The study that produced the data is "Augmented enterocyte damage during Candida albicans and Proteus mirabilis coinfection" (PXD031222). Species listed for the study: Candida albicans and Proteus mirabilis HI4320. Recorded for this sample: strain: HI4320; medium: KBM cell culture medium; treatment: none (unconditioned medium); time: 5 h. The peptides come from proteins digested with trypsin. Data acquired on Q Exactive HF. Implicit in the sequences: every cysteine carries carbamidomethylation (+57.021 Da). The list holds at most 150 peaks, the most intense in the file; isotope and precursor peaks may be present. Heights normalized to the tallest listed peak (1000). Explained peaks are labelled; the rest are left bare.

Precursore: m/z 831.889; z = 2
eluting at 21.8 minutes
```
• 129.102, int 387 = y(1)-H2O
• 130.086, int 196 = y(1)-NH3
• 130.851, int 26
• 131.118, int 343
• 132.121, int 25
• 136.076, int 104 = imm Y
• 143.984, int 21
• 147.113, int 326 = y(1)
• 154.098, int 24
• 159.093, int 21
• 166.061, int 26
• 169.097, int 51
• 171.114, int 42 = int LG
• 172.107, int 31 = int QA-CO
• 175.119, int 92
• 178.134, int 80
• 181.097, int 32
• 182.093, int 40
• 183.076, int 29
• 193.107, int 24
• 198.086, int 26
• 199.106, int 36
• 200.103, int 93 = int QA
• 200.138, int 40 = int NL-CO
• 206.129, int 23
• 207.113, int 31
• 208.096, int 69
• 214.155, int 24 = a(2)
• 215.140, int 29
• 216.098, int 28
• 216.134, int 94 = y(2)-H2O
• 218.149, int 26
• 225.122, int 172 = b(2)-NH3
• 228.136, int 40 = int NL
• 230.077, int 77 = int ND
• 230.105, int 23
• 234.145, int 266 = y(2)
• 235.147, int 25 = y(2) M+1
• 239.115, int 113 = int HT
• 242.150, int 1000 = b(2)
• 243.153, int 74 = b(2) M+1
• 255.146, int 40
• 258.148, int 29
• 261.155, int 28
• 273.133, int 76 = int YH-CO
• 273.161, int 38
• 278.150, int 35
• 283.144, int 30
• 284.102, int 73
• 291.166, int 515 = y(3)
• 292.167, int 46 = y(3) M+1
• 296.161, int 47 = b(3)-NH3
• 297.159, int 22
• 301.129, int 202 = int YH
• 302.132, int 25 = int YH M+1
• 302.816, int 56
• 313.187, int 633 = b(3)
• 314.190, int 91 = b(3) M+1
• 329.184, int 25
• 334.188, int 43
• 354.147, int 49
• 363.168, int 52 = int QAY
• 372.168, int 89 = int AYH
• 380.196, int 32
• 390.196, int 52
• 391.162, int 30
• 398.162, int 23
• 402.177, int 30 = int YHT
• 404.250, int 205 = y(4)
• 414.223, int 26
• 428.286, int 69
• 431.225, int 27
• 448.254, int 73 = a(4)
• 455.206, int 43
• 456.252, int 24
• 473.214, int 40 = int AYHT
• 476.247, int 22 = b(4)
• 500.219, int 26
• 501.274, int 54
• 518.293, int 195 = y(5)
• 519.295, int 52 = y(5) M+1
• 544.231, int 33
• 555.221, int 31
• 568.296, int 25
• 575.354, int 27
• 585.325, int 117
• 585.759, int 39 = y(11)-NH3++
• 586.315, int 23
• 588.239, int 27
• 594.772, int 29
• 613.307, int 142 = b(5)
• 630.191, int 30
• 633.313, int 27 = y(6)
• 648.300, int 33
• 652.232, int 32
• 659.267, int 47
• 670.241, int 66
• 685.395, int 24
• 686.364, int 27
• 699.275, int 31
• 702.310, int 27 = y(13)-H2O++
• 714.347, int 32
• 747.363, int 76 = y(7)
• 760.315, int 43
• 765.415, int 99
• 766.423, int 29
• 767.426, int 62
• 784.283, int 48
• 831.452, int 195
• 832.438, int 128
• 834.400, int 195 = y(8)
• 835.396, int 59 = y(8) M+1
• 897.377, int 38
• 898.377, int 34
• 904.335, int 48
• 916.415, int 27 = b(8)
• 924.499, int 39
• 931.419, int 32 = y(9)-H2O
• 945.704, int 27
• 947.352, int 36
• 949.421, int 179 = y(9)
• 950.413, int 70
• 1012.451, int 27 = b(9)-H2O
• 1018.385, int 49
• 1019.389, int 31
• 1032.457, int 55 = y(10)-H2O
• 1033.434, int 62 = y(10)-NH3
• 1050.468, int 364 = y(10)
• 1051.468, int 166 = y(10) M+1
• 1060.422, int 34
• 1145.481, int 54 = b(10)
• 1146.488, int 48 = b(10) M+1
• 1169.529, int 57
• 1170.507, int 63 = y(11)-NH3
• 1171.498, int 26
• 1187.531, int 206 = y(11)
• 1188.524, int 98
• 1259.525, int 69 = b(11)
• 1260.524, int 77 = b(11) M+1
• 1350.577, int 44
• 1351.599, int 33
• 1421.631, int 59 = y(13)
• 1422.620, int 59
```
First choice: LQAYHTDSNDNLGSK (almost certain, 99%)
Elemental formula: C69H107N21O27 | Explained intensity: 66% | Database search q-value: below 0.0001 | From protein: Dipeptidase (PMI0803, B4ET72) | Residues the ladder does not order: L1-Q2